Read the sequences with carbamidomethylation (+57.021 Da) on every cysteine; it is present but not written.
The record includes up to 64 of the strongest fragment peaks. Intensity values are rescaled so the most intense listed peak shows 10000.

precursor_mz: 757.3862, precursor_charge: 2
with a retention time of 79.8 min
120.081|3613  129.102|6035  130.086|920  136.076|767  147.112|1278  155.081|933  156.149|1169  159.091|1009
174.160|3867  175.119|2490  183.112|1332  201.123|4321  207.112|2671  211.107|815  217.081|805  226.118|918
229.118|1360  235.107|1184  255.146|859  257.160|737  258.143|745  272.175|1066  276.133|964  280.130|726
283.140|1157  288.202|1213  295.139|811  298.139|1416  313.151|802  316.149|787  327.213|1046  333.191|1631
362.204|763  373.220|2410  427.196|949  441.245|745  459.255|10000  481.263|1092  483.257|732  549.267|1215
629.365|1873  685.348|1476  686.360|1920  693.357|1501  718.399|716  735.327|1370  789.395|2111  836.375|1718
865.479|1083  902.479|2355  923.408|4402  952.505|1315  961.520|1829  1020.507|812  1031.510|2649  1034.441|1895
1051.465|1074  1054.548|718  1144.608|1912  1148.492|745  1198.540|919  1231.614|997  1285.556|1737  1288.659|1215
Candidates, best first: {"AGPGSLELCGLPSQK": "99%"}
Modified residues: only the fixed ones
Formula: C64H108N18O22S
Monoisotopic mass: 1512.7606 Da
Precursor mass error: -1.8 ppm
Matched intensity: 38%
Backbone bonds with an ion: 11 of 14
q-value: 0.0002
Protein match: Ribosomal RNA processing protein 1 homolog B (RRP1B, Q14684)
Location: 575-589
Taxon: Homo sapiens
Order not fixed by the main ion series: A1-G2, G10-L11, S13-Q14
Ion assignments: 459.255: y(4); 129.102: y(1)-H2O; 1031.510: y(9); 902.479: y(8); 789.395: y(7); 1144.608: y(10); 629.365: y(6); 693.357: y(13)++; 147.112: y(1); 1288.659: y(12); 283.140: b(4); 130.086: y(1)-NH3; 226.118: b(3); 255.146: a(4); 295.139: int(PSQ-H2O); 313.151: int(PSQ); 362.204: y(3); 441.245: y(4)-H2O; 258.143: y(2)-NH3; 257.160: y(2)-H2O; 483.257: b(6)

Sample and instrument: The sample was sourced from Homo sapiens. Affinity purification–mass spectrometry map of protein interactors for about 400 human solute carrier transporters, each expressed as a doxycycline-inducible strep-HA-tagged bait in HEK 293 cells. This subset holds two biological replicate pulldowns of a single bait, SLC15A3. Sample details: strain: HEK 293 Jump In T-REx; material: cells; genotype: overexpression of strep-HA-tagged SLC15A3; treatment: doxycycline induction; dose: 1 µg/mL doxycycline; time: 24 h induction; medium: high-glucose DMEM with 10% FBS; extract: StrepTactin affinity purification. The protein sample was treated with trypsin for digestion. The fragmentation method was HCD, and the measurements were made on Q Exactive.